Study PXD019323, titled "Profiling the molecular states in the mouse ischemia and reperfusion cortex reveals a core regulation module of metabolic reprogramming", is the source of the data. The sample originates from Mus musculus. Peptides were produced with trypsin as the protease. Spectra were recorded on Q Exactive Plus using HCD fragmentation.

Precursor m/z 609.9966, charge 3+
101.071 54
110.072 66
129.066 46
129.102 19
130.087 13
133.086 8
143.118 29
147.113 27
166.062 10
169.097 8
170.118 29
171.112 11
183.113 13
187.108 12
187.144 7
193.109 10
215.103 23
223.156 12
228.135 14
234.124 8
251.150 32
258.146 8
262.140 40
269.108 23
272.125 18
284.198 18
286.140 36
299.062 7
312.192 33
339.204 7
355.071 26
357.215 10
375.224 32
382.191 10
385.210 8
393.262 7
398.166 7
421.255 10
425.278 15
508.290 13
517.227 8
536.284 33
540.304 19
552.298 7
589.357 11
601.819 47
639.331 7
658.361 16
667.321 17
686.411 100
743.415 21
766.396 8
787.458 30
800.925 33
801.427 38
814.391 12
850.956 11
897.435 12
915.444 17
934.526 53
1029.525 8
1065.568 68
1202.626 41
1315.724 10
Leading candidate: GAVDGILHMFTPK[hydroxyisobutyryl]LDK
Match probability: 0.90
Precursor error: +4.3 ppm | Explained intensity: 78% | From protein: Sodium-dependent neutral amino acid transporter SLC6A17 (Slc6a17, Q8BJI1) | Position in protein: 276-291 | Organism: Mus musculus
Peak assignments:
a2 101.07
immonium H 110.07
b2 129.07
y1-H2O 129.10
y1-NH3 130.09
int(AV-CO) 143.12
y1 147.11
int(AV) 171.11
int(VD-CO) 187.11
int(VD) 215.10
int(LH-CO) 223.16
b3 228.14
int(LH) 251.15
y2 262.14
int(HM) 269.11
int(VDG) 272.13
int(GIL) 284.20
int(AVD) 286.14
int(PK[hydroxyisobutyryl]) 312.19
y3-H2O 357.22
y3 375.22
int(LHM) 382.19
int(VDGI) 385.21
int(GILH) 421.26
int(PK[hydroxyisobutyryl]L) 425.28
int(HMFT) 517.23
int(PK[hydroxyisobutyryl]LD) 540.30
y4 589.36
y9 2+ 601.82
y10 2+ 658.36
y5 686.41
y12 2+ 743.42
y6 787.46
y13 2+ 800.93
y13 2+ 13C 801.43
y7 934.53
y8 1065.57
y9 1202.63